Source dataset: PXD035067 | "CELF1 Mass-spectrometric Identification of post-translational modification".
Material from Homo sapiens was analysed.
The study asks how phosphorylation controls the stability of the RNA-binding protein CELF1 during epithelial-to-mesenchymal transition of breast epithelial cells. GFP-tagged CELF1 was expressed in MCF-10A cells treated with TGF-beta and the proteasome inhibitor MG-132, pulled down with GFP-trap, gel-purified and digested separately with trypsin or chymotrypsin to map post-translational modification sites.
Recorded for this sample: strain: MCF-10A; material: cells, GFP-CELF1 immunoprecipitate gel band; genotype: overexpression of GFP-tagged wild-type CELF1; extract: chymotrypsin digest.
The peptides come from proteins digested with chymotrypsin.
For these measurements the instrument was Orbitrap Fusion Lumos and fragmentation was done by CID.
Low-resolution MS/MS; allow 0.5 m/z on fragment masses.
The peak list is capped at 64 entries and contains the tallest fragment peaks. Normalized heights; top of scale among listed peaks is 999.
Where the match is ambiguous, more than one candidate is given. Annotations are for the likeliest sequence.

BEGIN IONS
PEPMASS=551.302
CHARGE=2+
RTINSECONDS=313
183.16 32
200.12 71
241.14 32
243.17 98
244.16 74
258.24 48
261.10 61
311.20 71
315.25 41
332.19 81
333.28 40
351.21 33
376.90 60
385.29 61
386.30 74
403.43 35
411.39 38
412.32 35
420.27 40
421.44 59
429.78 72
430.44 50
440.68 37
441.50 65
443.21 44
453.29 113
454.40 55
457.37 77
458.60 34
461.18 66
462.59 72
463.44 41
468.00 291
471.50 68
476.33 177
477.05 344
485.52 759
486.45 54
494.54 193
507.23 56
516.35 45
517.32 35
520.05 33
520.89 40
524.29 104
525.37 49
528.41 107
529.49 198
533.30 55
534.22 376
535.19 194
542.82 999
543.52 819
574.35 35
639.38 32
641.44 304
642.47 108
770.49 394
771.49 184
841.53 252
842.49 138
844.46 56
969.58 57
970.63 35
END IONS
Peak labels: {"b2-NH3": 241.14, "y2-H2O": 243.17, "b2": 258.24, "y2": 261.10, "y3-NH3": 315.25, "y3": 332.19, "b3": 386.30, "y4-H2O": 443.21, "b4": 457.37, "y4": 461.18, "b9-H2O 2+": 476.33, "b9 2+": 485.52, "b5": 528.41, "y5": 574.35, "b6": 641.44, "b6 isotope": 642.47, "b7": 770.49, "b7 isotope": 771.49, "b8": 841.53, "b8 isotope": 842.49, "y8": 844.46, "b9": 969.58, "b9 isotope": 970.63}
Best candidate: TRKAALEAQN, high
Monoisotopic mass: 1100.5938 Da; Share of listed intensity explained: 38%; Residues the ladder does not order: T1-R2